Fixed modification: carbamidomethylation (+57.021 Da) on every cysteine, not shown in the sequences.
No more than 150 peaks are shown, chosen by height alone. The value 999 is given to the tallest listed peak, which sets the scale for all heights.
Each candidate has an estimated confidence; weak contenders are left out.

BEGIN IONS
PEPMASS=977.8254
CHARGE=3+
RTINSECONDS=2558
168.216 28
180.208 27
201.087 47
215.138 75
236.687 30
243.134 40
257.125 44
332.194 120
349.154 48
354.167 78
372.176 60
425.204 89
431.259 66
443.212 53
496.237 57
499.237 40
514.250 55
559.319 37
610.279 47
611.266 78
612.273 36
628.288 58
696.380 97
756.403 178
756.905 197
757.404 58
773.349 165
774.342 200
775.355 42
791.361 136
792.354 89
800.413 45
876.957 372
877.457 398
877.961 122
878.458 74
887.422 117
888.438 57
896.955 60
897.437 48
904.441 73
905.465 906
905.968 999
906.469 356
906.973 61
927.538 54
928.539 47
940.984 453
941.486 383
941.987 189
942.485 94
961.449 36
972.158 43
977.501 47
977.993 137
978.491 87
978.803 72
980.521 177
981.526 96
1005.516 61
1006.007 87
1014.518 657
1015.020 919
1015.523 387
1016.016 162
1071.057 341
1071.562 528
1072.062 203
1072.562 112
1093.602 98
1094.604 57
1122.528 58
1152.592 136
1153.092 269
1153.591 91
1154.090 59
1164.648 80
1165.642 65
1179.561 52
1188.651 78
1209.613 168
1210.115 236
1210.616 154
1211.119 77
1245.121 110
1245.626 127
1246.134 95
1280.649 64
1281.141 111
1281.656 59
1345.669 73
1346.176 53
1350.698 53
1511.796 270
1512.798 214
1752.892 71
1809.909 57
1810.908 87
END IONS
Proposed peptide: ELEAANYIFAGPGSPSYALGNLHQVGAGK, very high, 99%
PTMs: none | Molecular formula: C132H199N35O41 | Matched intensity: 91% | Cleavages seen: 18 of 28 | Protein match: Cysteine--tRNA ligase (cysS1, A0A0D8FWK9) | Protein positions: 88-116 | Taxon: Ferrimicrobium acidiphilum | Neutral mass: 2930.454 Da | Order not shown by the fragments: E1-L2, P12-S14, P15-Y17, G20-L22, G26-K29
What each peak is: y4 = 332.194; y5 = 431.259; y6 = 559.319; y7 = 696.380; y10 = 980.521; y11 = 1093.602; y12 = 1164.648; y15 = 1511.796; y15++ = 756.403; y18 = 1752.892; y18++ = 876.957; y19 = 1809.909; y19++ = 905.465; y20++ = 940.984; y21++ = 1014.518; y22++ = 1071.057; y23++ = 1152.592; y24++ = 1209.613; y25++ = 1245.121; y26++ = 1280.649; b2 = 243.134; b3 = 372.176; b4 = 443.212; b5 = 514.250; b6 = 628.288; b7 = 791.361; b8 = 904.441; b10 = 1122.528; b11 = 1179.561; y19-NH3++ = 896.955; y21-H2O++ = 1005.516; y21-NH3++ = 1006.007; b3-H2O = 354.167; b4-H2O = 425.204; b5-H2O = 496.237; b6-H2O = 610.279; b6-NH3 = 611.266; b7-H2O = 773.349; b7-NH3 = 774.342; b8-NH3 = 887.422; a2 = 215.138; p-NH3+++ = 972.158; EA internal = 201.087; AAN internal = 257.125; b6-NH3 isotope = 612.273; y15++ isotope = 756.905; y15++ 2nd isotope = 757.404; y18++ isotope = 877.457; y18++ 2nd isotope = 877.961; y18++ 3rd isotope = 878.458; y19++ isotope = 905.968; y19++ 2nd isotope = 906.469; y19++ 3rd isotope = 906.973; y20++ isotope = 941.486; y20++ 2nd isotope = 941.987; y20++ 3rd isotope = 942.485; y10 isotope = 981.526; y21++ isotope = 1015.020; y21++ 2nd isotope = 1015.523; y21++ 3rd isotope = 1016.016; y22++ isotope = 1071.562; y22++ 2nd isotope = 1072.062; y22++ 3rd isotope = 1072.562; y11 isotope = 1094.604; y23++ isotope = 1153.092; y23++ 2nd isotope = 1153.591; y23++ 3rd isotope = 1154.090; y12 isotope = 1165.642; y24++ isotope = 1210.115; y24++ 2nd isotope = 1210.616; y24++ 3rd isotope = 1211.119; y25++ isotope = 1245.626; y25++ 2nd isotope = 1246.134; y26++ isotope = 1281.141; y15 isotope = 1512.798; y19 isotope = 1810.908

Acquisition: Source species: Ferrimicrobium acidiphilum DSM 19497. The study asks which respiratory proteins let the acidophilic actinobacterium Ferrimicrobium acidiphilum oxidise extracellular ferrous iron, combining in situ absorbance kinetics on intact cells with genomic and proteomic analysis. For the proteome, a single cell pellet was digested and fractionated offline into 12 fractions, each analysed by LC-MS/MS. Sample details: strain: DSM 19497; material: cells. The peptides result from digestion with trypsin. The instrument was Orbitrap Fusion, and the fragmentation method was HCD.